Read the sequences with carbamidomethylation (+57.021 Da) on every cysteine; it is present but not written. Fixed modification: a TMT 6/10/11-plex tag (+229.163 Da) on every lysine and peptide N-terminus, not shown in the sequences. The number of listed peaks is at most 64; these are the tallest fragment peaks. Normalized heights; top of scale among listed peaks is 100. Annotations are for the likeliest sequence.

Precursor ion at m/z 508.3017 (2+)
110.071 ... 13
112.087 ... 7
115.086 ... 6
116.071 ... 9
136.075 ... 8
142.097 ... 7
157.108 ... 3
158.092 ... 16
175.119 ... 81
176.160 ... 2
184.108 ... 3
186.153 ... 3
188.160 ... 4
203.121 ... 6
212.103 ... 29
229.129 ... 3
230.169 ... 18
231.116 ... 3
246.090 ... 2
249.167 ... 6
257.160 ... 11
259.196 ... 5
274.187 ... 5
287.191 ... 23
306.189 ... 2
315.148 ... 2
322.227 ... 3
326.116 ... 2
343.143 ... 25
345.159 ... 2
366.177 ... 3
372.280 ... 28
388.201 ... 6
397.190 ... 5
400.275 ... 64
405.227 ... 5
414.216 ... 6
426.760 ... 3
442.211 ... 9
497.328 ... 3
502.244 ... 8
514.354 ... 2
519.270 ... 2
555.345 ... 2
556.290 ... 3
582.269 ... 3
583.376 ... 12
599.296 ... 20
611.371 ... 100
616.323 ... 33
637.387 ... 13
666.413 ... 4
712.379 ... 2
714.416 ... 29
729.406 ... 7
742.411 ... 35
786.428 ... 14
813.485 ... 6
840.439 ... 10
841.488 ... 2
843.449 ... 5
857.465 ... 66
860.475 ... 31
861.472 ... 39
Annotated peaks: y1 +R (175.119) | y2 +V (274.187) | y3 +M (405.227) | y4 +N (519.270) | y5 +P (616.323) | y6 +L (729.406) | b1 +G (287.191) | b2 +L (400.275) | b3 +P (497.328) | b4 +N (611.371) | b5 +M (742.411) | y1-H2O (157.108) | y1-NH3 (158.092) | y2-NH3 (257.160) | y3-NH3 (388.201) | y4-NH3 (502.244) | y5-NH3 (599.296) | y6-NH3 (712.379) | a1 (259.196) | a2 (372.280) | a4 (583.376) | a5 (714.416) | int. PN-CO (184.108) | int. MV-CO (203.121) | int. PN (212.103) | int. MV (231.116) | int. NM (246.090) | int. PNM (343.143) | int. NMV (345.159) | int. PNMV (442.211) | immonium R-NH3 (112.087) | cleaved tag (230.169)
Candidates, best first:
1. GLPNMVR (prob. 0.99)
Mods: only the fixed ones
Elemental formula: C41[13C]4H79N12[15N]O11S
Monoisotopic mass: 1014.5847 Da
Precursor mass error: +4.1 ppm
Matched intensity: 68%
Cleavages seen: 6 of 6
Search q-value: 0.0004
Protein: Cytochrome b-c1 complex subunit 8 (UQCR-Q, Q9VVH5)
Protein positions: 41-47

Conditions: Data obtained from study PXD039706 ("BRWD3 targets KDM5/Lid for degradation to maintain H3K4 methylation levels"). Species of origin: Drosophila melanogaster. Sample conditions: material: embryos; time: 18-24 h after egg laying; extract: anti-HA immunoprecipitation; mixed conditions: BRWD3-HA IP and Oregon-R control IP, 3 replicates each. Cleavage enzyme: trypsin. Spectra were acquired by HCD fragmentation; the instrument was Orbitrap Fusion.